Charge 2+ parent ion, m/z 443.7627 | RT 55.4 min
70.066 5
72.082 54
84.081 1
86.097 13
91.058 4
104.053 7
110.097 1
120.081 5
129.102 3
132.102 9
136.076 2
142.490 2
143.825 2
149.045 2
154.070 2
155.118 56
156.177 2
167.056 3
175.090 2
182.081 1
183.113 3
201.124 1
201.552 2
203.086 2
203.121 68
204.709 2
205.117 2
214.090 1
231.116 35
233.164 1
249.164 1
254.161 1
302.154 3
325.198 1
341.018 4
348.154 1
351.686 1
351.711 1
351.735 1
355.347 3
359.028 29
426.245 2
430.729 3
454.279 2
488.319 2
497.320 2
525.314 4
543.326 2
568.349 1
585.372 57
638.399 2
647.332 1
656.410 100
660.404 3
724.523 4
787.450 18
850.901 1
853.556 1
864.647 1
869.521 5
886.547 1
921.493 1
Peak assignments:
ion	m/z
y1	132.102
y4	488.319
y5	585.372
y6	656.410
y7	787.450
b2	231.116
b3	302.154
y5-NH3	568.349
y6-H2O	638.399
a2	203.121
internal MA-CO	175.090
internal TV-H2O	183.113
internal TV	201.124
internal MA	203.086
internal PR	254.161
internal APR	325.198
internal APRT	426.245
internal PRTV	454.279
P immonium	70.066
V immonium	72.082
L/I immonium	86.097
M immonium	104.053
Candidate: VMAPRTVL
Match confidence: 99%
Alternative assignments: none found
Monoisotopic mass: 885.5106 Da; Precursor mass error: +0.3 ppm; Explained intensity: 70%; Backbone bonds with an ion: 5 of 7; Protein: HLA class I histocompatibility antigen, B alpha chain (HLA-B, P01889); Organism: Homo sapiens; Neutral mass: 885.511 Da

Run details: The biological source of the sample is Homo sapiens. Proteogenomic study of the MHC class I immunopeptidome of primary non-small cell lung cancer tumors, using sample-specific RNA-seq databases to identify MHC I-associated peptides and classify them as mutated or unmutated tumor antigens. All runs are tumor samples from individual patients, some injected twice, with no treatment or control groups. Sample details: material: lung tumor tissue; clinical group: non-small cell lung carcinoma; extract: MHC class I immunoprecipitation (W6/32), eluted peptides. No protease step here; the peptides were measured undigested. Instrument: orbitrap.